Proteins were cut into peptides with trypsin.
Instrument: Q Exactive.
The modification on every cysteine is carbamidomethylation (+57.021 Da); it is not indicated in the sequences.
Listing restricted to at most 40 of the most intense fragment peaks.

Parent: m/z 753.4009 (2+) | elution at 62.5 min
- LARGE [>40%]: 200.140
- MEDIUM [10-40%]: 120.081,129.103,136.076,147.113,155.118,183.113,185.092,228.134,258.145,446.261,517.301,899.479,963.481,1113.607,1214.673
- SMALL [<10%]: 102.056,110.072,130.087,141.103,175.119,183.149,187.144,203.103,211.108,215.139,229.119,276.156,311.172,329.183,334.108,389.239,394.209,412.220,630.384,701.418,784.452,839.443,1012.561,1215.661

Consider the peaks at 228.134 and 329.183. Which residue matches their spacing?
Gap of 101.049 observed, consistent with residue mass 101.048 for threonine (T).

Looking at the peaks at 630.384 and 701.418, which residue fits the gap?
The peaks are 71.034 apart, matching alanine (A) with residue mass 71.037.

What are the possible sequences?
NITTIDM(+15.99)ALAGLEK
Estimated confidence: firm

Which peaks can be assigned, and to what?
102.06 is immonium E | 129.10 is y1-H2O+ | 130.09 is y1-NH3+ | 147.11 is y1+ | 185.09 is int TT-H2O | 187.14 is int IT-CO | 200.14 is a2+ | 203.10 is int TT | 211.11 is b2-NH3+ | 215.14 is int IT | 228.13 is b2+ | 229.12 is int ID | 258.15 is y2-H2O+ | 276.16 is y2+ | 311.17 is b3-H2O+ | 329.18 is b3+ | 334.11 is int DM(+15.99)A | 389.24 is y3+ | 412.22 is b4-H2O+ | 446.26 is y4+ | 517.30 is y5+ | 630.38 is y6+ | 701.42 is y7+ | 899.48 is y9-CH4SO+ | 963.48 is y9+

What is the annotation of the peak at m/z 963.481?
m/z 963.481 is assigned as y9+, that is, the last 9 residues (DMALAGLEK), charge 1+.

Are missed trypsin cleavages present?
No site was missed.

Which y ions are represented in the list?
y1, y2, y3, y4, y5, y6, y7 and y9.